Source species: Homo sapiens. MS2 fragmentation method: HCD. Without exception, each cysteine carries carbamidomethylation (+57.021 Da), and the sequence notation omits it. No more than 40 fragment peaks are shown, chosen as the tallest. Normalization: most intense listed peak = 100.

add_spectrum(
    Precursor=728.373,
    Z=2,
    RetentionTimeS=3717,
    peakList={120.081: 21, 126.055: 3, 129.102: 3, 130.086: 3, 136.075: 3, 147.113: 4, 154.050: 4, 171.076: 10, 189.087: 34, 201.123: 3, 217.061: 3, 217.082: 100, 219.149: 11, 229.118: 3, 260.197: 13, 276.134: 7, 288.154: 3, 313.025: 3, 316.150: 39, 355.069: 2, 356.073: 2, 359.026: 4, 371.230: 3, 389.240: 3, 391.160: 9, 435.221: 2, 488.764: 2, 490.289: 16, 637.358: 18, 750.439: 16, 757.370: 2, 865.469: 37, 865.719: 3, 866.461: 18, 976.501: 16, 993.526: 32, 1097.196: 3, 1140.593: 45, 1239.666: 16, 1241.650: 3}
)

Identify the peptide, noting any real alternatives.
SEVFQDLFTELK, secure, 99%

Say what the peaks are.
| m/z | ion |
|---|---|
| 120.081 | imm(F) |
| 129.102 | y1-H2O |
| 130.086 | y1-NH3 |
| 147.113 | y1 |
| 189.087 | a2 |
| 201.123 | int EV-CO |
| 217.082 | b2 |
| 229.118 | int EV |
| 260.197 | y2 |
| 276.134 | int FQ |
| 288.154 | a3 |
| 316.150 | b3 |
| 371.230 | y3-H2O |
| 389.240 | y3 |
| 391.160 | int FQD |
| 490.289 | y4 |
| 637.358 | y5 |
| 750.439 | y6 |
| 865.469 | y7 |
| 976.501 | y8-NH3 |
| 993.526 | y8 |
| 1140.593 | y9 |
| 1239.666 | y10 |

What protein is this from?
Glypican-6 (GPC6, Q9Y625), residues 136 to 147.

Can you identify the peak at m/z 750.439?
m/z 750.439 is assigned as y6, that is, the last 6 residues (LFTELK), charge 1+.